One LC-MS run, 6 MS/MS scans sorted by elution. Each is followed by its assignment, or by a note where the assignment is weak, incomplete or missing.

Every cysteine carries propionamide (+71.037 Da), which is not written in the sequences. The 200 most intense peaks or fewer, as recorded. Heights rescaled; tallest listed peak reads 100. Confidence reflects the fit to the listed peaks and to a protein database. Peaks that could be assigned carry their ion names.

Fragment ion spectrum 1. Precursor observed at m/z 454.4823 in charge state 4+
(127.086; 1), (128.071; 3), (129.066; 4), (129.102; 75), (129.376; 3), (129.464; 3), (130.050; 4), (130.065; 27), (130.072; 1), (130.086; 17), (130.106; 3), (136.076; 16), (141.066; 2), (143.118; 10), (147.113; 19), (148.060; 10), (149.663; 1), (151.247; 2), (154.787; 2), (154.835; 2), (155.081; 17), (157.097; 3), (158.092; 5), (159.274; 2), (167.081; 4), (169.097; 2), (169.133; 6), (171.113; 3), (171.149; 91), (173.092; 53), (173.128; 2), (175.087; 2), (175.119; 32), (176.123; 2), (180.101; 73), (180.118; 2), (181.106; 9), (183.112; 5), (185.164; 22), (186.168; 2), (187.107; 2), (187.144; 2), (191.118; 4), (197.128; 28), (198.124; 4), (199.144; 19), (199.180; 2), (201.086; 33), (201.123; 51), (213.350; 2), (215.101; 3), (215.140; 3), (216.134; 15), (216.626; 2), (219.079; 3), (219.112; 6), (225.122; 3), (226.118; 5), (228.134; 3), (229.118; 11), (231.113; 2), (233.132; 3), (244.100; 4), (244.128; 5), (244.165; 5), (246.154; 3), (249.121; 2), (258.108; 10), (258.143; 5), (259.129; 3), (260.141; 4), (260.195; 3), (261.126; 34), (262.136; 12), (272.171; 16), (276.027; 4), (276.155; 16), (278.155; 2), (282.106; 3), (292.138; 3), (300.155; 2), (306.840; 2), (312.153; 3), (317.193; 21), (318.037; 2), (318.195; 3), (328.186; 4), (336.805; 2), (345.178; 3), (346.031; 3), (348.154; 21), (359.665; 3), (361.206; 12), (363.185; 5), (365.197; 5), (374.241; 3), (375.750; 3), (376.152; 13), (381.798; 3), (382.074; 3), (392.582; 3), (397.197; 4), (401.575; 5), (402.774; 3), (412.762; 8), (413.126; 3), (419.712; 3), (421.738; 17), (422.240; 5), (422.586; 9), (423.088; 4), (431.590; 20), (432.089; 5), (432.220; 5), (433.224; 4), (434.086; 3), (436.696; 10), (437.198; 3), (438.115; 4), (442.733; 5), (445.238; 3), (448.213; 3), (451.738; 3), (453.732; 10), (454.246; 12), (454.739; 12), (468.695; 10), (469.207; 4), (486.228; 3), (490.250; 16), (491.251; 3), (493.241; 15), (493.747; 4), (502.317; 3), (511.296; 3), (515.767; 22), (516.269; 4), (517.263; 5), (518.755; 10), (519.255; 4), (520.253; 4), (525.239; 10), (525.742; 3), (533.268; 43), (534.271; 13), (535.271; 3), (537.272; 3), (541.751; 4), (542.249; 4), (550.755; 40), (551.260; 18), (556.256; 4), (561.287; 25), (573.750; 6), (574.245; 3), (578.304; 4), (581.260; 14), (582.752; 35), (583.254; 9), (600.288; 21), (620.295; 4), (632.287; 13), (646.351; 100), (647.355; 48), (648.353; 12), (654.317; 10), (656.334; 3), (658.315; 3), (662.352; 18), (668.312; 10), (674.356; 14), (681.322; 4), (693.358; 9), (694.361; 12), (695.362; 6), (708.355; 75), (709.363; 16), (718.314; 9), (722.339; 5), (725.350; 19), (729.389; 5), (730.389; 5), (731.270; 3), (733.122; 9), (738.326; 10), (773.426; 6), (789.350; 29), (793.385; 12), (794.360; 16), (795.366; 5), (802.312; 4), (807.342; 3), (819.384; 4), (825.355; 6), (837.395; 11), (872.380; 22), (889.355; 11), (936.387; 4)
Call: unknown

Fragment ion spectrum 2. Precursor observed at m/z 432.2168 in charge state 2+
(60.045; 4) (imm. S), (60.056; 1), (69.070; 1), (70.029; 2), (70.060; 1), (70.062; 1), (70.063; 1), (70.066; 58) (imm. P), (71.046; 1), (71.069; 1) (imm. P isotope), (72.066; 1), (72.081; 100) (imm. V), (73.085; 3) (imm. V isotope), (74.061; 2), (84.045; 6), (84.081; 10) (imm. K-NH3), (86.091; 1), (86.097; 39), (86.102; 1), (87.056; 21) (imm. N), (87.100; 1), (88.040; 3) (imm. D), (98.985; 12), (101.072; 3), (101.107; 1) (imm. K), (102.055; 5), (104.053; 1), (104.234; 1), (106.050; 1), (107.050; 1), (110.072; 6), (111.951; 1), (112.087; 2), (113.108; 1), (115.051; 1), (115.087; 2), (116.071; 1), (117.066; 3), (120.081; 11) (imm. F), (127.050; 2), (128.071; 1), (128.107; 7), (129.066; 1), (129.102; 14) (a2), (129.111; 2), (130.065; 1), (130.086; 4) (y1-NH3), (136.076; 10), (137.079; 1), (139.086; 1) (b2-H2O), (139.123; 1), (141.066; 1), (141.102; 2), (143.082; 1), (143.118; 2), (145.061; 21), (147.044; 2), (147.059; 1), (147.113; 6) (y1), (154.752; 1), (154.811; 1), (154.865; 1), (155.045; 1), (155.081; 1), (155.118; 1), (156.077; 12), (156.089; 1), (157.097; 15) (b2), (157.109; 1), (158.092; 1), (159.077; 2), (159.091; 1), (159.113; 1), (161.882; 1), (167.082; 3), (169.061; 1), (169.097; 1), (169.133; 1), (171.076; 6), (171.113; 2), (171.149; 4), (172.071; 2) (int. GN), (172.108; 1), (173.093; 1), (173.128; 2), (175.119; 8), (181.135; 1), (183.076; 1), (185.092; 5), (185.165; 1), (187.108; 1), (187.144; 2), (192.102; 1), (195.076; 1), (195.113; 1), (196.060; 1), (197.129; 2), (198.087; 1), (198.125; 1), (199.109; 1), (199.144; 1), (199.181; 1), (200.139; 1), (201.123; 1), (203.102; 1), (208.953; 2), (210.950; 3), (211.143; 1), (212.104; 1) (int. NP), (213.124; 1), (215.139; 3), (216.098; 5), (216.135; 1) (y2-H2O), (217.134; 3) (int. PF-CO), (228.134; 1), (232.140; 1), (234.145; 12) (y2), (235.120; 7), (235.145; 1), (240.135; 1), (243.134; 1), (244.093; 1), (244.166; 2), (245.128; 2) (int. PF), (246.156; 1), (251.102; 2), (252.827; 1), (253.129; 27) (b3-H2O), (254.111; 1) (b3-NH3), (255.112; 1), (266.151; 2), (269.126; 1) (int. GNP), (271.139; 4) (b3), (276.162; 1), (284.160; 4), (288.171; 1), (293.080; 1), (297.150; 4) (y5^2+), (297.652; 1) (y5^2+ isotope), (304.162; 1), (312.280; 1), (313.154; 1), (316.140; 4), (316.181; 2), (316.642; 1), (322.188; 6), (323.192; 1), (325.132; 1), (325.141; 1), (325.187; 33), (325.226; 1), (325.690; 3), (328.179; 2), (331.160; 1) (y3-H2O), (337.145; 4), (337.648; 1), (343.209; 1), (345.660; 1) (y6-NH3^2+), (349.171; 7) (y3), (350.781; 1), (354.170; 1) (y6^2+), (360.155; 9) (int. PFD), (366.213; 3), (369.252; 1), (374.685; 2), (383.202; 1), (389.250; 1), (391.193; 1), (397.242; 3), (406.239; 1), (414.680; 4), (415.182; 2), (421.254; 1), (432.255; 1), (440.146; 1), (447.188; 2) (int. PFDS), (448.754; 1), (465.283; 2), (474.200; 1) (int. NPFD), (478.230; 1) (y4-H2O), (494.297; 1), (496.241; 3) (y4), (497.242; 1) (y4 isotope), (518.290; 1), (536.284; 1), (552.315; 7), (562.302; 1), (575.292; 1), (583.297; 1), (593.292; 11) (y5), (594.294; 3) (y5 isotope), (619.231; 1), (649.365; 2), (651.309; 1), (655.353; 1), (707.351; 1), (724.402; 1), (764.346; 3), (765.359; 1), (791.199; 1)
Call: VGNPFDSK [0.99]
Theoretical neutral mass: 862.4185 Da; Cleavages seen: 6 of 7

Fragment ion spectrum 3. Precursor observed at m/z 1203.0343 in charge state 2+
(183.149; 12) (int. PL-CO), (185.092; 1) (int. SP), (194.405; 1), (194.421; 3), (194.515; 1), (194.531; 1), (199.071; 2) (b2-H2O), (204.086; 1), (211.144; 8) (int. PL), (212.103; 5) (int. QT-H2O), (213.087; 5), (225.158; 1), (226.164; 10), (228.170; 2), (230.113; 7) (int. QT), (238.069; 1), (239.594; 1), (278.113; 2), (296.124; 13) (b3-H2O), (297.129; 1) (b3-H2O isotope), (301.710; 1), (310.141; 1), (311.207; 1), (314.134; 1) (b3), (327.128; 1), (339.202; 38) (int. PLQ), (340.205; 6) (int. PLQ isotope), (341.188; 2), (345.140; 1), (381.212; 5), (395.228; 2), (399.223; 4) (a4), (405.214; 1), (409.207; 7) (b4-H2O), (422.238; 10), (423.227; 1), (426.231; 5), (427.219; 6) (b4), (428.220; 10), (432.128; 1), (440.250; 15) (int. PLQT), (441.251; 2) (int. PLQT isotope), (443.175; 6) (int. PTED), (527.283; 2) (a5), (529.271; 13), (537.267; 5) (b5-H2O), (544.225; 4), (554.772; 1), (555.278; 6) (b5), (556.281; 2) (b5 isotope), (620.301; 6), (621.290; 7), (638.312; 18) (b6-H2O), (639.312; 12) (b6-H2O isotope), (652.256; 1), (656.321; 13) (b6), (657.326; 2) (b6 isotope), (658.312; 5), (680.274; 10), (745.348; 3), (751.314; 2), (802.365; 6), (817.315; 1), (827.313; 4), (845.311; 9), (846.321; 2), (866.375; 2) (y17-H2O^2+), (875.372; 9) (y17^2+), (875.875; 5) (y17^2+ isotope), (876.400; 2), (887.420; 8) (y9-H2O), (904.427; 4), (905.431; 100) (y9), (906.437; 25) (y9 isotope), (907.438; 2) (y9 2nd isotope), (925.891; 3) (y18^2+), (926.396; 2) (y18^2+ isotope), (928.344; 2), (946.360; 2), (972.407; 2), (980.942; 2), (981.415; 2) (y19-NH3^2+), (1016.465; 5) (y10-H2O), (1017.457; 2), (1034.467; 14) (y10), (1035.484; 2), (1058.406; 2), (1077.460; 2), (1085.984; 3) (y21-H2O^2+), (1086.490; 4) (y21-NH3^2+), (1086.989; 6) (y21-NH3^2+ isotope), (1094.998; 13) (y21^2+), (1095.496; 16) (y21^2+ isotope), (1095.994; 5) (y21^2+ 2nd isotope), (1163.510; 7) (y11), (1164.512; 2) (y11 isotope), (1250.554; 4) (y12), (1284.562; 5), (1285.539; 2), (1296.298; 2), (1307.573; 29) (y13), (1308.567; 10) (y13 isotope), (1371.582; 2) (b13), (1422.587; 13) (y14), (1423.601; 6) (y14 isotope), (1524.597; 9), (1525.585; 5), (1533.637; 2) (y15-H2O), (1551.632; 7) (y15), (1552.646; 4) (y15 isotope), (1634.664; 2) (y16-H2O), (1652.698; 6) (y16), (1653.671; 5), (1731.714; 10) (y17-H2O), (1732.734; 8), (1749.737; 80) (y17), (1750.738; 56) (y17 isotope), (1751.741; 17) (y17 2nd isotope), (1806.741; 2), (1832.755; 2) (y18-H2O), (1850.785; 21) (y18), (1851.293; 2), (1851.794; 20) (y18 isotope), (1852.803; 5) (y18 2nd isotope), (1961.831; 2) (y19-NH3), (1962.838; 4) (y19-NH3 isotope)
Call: ESPLQTPTEDGSEEPGSE[+14.0157]TSDAK [0.45]; or ESPLQTPTEDGSEEPGSETSD[+14.0157]AK [0.40]; or other [0.15]

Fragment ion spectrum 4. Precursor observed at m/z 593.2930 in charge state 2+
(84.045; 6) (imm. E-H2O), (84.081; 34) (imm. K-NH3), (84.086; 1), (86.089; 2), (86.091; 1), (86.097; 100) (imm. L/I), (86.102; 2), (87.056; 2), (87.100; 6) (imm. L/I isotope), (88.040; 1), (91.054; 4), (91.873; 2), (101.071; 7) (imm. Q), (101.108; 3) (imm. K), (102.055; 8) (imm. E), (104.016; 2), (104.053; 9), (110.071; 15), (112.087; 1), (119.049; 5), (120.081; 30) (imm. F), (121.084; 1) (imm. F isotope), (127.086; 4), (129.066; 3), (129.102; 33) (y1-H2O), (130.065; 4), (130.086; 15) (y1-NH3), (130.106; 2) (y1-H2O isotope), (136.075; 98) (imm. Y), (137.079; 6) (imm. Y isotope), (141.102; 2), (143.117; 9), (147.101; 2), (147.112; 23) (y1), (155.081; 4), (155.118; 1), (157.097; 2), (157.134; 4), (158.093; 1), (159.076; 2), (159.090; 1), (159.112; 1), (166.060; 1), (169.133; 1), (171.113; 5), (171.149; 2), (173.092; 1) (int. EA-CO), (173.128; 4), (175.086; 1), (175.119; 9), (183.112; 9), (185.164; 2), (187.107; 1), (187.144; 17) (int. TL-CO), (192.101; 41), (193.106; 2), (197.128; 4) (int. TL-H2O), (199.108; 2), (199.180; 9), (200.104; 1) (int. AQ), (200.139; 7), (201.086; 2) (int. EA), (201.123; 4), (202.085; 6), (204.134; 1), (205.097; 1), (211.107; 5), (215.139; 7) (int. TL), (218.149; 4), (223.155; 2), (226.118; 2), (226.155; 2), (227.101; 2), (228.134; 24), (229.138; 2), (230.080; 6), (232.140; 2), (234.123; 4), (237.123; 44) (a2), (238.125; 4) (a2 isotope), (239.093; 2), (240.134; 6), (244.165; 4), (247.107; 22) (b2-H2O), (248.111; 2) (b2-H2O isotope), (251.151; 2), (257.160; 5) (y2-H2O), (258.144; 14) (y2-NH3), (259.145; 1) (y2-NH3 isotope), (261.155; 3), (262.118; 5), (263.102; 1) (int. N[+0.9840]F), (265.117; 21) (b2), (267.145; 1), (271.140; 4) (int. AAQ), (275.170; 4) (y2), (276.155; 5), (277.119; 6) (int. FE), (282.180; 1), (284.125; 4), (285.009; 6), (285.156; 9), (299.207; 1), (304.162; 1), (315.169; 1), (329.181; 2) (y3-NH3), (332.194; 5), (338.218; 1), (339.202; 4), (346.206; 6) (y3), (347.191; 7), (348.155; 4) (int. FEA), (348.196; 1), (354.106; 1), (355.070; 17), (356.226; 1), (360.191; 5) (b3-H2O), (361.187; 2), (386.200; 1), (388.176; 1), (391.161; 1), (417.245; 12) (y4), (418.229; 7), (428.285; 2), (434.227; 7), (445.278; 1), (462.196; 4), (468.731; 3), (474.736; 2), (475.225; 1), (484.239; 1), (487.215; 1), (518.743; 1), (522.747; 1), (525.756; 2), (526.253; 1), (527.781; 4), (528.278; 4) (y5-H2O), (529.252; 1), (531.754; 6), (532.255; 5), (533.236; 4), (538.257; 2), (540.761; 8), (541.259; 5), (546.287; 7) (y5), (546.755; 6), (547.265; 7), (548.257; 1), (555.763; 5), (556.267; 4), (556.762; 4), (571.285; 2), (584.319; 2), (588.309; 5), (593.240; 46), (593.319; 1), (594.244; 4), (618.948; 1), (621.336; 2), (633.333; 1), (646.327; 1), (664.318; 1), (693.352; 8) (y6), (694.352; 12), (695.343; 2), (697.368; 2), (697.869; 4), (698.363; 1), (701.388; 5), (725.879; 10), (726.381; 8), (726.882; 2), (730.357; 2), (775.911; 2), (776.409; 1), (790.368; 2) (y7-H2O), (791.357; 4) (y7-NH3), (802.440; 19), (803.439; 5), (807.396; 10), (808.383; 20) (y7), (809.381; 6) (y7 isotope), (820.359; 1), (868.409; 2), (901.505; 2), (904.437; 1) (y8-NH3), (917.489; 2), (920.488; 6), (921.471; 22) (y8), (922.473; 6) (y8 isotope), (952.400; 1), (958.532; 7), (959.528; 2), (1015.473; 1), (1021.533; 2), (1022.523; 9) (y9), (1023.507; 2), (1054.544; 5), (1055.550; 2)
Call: YTLN[+0.9840]FEAAQK [0.98]
Theoretical neutral mass: 1184.5714 Da; Cleavages seen: 9 of 9

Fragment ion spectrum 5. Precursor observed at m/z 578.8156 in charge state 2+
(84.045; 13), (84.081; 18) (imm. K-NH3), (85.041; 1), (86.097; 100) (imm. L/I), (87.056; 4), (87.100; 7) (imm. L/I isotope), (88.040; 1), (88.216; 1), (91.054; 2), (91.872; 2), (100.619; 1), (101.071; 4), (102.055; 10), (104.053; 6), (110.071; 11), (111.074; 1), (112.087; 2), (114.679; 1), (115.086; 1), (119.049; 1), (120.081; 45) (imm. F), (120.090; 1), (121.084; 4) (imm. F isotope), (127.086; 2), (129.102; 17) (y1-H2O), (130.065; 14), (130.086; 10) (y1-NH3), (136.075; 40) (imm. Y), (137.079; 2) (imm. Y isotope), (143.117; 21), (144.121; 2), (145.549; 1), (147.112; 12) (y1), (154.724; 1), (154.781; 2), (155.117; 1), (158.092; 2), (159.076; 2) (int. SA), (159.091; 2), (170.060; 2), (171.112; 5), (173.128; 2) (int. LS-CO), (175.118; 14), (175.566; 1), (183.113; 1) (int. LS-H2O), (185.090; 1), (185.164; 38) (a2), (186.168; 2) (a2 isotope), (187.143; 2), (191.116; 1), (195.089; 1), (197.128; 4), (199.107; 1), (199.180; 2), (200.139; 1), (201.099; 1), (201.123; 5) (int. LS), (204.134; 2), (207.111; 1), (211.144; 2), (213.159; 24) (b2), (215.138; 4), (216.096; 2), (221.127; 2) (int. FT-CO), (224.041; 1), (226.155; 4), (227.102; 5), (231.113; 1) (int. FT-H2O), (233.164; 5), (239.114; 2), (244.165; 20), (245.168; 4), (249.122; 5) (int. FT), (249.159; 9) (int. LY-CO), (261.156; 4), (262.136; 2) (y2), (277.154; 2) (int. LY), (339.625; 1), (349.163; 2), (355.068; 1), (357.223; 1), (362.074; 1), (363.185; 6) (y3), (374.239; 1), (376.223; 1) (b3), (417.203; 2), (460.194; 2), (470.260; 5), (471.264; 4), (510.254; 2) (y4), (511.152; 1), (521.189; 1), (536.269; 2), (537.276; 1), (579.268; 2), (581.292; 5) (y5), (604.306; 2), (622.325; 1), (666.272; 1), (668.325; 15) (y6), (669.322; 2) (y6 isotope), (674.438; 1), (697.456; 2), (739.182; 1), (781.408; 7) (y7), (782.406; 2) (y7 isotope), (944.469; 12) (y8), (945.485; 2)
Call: VLYLSAFTS[+27.9949]K [0.85]; or VLYLSAFT[+27.9949]SK [0.05]
Theoretical neutral mass: 1155.6176 Da; Cleavages seen: 8 of 9

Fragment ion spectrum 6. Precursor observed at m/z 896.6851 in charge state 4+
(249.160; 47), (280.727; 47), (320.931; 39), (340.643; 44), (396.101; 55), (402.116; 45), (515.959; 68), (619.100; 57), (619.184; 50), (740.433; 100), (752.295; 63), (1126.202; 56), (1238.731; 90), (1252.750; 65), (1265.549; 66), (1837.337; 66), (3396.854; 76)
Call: no reliable match

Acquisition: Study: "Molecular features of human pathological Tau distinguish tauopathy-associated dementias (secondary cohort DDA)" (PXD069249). Species of origin: Homo sapiens. Pathological Tau was isolated from post-mortem brain tissue of people with different tauopathies to find disease-specific molecular features. This subset compares progressive supranuclear palsy, corticobasal degeneration and Pick's disease in one brain region (Brodmann area 39). Conditions of this sample: material: brain tissue, Brodmann area 39; extract: sarkosyl-insoluble fraction; clinical group: progressive supranuclear palsy. Proteins were digested with trypsin. Acquired on Q Exactive HF with HCD.